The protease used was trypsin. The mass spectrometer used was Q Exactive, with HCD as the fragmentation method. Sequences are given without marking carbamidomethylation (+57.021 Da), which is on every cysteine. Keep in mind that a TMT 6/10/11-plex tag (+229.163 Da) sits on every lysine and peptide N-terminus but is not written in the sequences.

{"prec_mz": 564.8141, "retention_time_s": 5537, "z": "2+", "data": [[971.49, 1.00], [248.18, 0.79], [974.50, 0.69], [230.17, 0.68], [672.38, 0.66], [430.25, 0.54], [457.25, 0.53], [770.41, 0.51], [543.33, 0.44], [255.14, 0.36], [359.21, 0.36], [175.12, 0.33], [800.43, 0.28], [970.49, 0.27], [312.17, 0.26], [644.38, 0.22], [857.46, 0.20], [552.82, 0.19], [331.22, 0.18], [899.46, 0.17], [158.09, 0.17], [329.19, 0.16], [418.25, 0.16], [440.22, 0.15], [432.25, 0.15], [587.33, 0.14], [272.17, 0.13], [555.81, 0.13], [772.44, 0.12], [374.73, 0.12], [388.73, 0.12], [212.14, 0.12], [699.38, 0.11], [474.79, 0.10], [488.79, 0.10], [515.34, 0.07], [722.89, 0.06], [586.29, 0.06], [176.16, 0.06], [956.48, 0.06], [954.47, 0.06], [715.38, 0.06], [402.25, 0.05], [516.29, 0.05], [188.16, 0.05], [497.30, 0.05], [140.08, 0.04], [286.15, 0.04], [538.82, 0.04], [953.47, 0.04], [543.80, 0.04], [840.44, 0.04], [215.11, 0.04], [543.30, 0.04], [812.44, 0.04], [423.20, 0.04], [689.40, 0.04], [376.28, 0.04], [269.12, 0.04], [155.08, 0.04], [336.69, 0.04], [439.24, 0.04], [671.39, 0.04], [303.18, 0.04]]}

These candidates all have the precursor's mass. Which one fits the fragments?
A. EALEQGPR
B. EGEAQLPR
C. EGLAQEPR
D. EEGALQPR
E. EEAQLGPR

EALEQGPR, candidate A. Match counts for b and y ions: 13 for A, 5 for B, 5 for C, 5 for D and 7 for E.

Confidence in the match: 0.99
Matched peaks: internal GP 155.08; y1-NH3 158.09; y1 175.12; tag ion 230.17; y2-NH3 255.14; y2 272.17; y3-NH3 312.17; y3 329.19; a1 331.22; b1 359.21; a2 402.25; b2 430.25; y4-H2O 439.24; y4-NH3 440.22; y4 457.25; a3 515.34; b3 543.33; p-H2O^2 555.81; y5 586.29; a4 644.38; b4 672.38; y6 699.38; y7 770.41; a5 772.44; b5 800.43; b6 857.46